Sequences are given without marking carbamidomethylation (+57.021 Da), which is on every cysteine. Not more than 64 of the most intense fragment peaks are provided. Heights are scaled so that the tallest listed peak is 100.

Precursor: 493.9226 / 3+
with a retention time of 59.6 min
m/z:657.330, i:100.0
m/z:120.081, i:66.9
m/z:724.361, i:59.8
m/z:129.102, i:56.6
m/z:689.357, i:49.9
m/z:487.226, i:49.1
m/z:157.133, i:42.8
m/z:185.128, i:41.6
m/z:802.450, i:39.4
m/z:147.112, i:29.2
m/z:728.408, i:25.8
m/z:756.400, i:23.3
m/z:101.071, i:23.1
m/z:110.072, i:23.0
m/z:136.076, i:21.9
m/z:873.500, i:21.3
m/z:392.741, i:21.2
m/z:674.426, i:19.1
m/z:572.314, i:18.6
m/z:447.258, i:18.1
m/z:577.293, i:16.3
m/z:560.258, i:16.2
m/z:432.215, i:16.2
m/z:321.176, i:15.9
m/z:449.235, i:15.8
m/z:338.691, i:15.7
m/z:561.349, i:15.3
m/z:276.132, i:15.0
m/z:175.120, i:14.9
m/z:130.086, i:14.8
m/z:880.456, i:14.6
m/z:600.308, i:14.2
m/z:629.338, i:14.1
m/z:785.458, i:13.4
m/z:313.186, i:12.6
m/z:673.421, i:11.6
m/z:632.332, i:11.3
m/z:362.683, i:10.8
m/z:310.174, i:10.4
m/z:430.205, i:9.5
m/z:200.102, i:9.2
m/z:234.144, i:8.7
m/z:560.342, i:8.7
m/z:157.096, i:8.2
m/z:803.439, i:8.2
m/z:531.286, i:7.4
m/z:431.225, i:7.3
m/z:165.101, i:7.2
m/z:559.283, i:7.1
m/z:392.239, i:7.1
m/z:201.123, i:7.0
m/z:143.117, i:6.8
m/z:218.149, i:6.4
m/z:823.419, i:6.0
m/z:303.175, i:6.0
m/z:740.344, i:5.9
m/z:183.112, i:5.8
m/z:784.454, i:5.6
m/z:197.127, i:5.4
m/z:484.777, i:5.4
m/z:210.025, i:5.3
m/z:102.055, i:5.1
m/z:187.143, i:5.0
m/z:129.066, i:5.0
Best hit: RSGEGLGVFQQSSK
Est. probability: 0.99
Calculated mass: 1478.7478 Da
Mass error: -1.2 ppm
Share of listed intensity explained: 53%
Backbone bonds with an ion: 10 of 13
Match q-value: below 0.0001
Protein match: Solute carrier family 15 member 4 (Slc15a4, Q91W98)
Position in protein: 280-293
Organism: Mus musculus
Observed mass: 1478.746 Da
Annotation: 101.07 -> imm. Q, 102.06 -> imm. E, 120.08 -> imm. F, 129.10 -> y1-18, 130.09 -> y1-17, 147.11 -> y1, 157.10 -> GV internal, 234.14 -> y2, 276.13 -> FQ internal, 321.18 -> y3, 362.68 -> y6^2+, 430.21 -> b4, 431.23 -> y4-18, 449.24 -> y4, 487.23 -> b5, 559.28 -> y5-18, 572.31 -> a6, 577.29 -> y5, 600.31 -> b6, 629.34 -> a7, 657.33 -> b7, 724.36 -> y6, 728.41 -> a8, 756.40 -> b8, 880.46 -> y8
Looks chimeric with: LAQLITQAK (2+, m/z 493.31): 185.13 -> b2, 218.15 -> y2, 313.19 -> b3, 447.26 -> y4, 560.34 -> y5, 673.42 -> y6

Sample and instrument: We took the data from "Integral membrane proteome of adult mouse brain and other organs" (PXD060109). The sample under study is from Mus musculus. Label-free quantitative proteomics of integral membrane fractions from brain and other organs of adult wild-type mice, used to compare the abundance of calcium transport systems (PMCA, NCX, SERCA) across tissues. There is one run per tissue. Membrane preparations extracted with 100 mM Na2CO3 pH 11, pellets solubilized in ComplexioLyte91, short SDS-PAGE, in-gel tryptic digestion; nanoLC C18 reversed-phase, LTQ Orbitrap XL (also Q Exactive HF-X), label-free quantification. The sample: genotype: wild type; material: spleen; extract: integral membrane fraction (carbonate-extracted); time: adult. The digest was prepared with trypsin.